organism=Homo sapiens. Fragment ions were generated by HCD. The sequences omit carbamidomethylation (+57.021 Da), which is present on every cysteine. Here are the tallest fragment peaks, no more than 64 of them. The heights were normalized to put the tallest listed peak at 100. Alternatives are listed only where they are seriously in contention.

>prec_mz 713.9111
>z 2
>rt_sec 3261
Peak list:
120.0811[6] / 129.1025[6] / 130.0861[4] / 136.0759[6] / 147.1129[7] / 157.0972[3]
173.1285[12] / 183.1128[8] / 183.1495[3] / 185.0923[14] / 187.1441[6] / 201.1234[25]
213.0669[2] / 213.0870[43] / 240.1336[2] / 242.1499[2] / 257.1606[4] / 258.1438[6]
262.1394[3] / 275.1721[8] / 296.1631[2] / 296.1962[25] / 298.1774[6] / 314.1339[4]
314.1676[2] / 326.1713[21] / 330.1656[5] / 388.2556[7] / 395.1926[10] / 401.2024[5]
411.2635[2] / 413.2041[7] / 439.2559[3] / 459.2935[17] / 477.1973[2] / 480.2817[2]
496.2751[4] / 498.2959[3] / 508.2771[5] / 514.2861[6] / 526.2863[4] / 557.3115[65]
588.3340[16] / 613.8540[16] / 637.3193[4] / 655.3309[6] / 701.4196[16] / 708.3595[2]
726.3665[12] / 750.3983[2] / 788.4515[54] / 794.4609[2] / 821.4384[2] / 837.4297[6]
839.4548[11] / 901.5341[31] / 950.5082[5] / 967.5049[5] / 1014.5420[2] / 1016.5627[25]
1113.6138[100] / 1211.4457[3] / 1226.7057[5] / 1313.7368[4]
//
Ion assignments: y1 (147.11) | y2 (275.17) | y3 (388.26) | y4 (459.29) | y5 (588.33) | y6 (701.42) | y7 (788.45) | y8 (901.53) | y9 (1016.56) | y10 (1113.61) | y10++ (557.31) | y11 (1226.71) | y11++ (613.85) | y12 (1313.74) | b2 (201.12) | b4 (411.26) | b5 (526.29) | y1-H2O (129.10) | y1-NH3 (130.09) | y2-H2O (257.16) | y2-NH3 (258.14) | b2-H2O (183.11) | b3-H2O (296.20) | b5-H2O (508.28) | a2 (173.13) | a5 (498.30) | internal PD-CO (185.09) | internal PD (213.09) | internal LQ (242.15) | internal SLP (298.18) | internal LPD (326.17) | internal SLE (330.17) | internal SLEA (401.20) | internal SLPD (413.20) | internal LPDI (439.26) | internal PDISLE (655.33)
Peptide call: LSLPDISLEALQK (confidence 0.99)
Formula: C64H111N15O21
Mass error: -0.2 ppm
Explained intensity: 83%
Backbone bonds with an ion: 12 of 12
From protein: Interferon-inducible GTPase 5 (IRGC, Q6NXR0)
Position in protein: 246-258
Taxon: Homo sapiens